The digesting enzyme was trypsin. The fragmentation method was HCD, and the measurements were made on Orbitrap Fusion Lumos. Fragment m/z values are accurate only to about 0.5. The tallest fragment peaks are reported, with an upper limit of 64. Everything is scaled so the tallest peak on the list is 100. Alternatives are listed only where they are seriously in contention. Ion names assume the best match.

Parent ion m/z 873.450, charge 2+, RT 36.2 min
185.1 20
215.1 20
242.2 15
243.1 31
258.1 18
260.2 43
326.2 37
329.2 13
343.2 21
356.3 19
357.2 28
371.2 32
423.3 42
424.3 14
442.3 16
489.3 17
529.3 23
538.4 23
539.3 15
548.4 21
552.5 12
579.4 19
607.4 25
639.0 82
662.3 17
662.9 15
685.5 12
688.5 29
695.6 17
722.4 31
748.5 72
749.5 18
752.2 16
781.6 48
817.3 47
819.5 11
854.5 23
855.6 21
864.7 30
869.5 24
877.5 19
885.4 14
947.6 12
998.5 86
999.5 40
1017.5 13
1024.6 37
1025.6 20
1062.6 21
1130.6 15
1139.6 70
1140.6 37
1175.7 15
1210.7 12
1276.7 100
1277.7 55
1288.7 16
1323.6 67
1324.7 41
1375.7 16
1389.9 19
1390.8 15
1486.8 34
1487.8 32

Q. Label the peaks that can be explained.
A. 260.2 y2, 423.3 y3, 538.4 y4, 748.5 y6, 877.5 y7, 1024.6 y8, 1139.6 y9, 1276.7 y10, 639.0 y10²⁺, 1375.7 y11, 688.5 y11²⁺, 781.6 y13²⁺, 817.3 y14²⁺, 185.1 b2, 242.2 b3, 371.2 b4, 607.4 b6, 722.4 b7, 869.5 b8, 998.5 b9, 548.4 b10²⁺, 1323.6 b12, 1486.8 b13, 343.2 a4, 442.3 a5, 579.4 a6, 864.7 precursor-H2O²⁺, 424.3 y3 isotope, 749.5 y6 isotope, 999.5 b9 isotope, 1025.6 y8 isotope, 1140.6 y9 isotope, 1277.7 y10 isotope, 1324.7 b12 isotope, 1487.8 b13 isotope

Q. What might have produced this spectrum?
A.
#1 IAGEVHDFEPLDYIK (confidence 0.90)

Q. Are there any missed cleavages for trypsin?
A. Missed sites: 0.

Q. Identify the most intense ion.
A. Ion y10 is the peak at m/z 1276.7: the last 10 residues (HDFEPLDYIK), charge 1+.